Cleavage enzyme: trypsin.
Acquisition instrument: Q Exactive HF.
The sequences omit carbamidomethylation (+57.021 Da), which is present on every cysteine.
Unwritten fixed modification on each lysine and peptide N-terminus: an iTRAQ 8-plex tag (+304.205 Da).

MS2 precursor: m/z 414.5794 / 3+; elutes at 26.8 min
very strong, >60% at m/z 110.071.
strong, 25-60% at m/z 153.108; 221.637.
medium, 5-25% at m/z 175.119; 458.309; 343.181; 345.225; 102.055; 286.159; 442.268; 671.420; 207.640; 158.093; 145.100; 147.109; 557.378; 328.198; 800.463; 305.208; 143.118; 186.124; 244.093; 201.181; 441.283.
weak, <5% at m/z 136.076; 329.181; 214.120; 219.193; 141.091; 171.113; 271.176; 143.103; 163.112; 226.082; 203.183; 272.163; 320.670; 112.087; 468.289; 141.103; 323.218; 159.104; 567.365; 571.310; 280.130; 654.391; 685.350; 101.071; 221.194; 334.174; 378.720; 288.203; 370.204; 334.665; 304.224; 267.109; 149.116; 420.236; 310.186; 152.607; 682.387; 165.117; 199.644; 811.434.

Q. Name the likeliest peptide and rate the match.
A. {"HENVIGIR": 0.99}

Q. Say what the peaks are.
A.
y1: 175.12
y2: 288.20
y3: 345.23
y4: 458.31
y5: 557.38
y6: 671.42
y7: 800.46
b1: 442.27
b1^2: 221.64
b2: 571.31
b2^2: 286.16
b3: 685.35
b3^2: 343.18
y1-NH3: 158.09
y2-NH3: 271.18
y3-NH3: 328.20
y4-NH3: 441.28
y6-NH3: 654.39
b3-H2O^2: 334.17
b3-NH3^2: 334.67
IG-CO internal: 143.12
IG internal: 171.11
NV-CO internal: 186.12
NV internal: 214.12
EN-H2O internal: 226.08
EN internal: 244.09
imm. E: 102.06
imm. H: 110.07
imm. R-NH3: 112.09

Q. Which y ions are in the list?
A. y1, y2, y3, y4, y5, y6 and y7.

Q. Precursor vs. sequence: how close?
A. Error -2.5 ppm vs. calculated m/z 414.5804.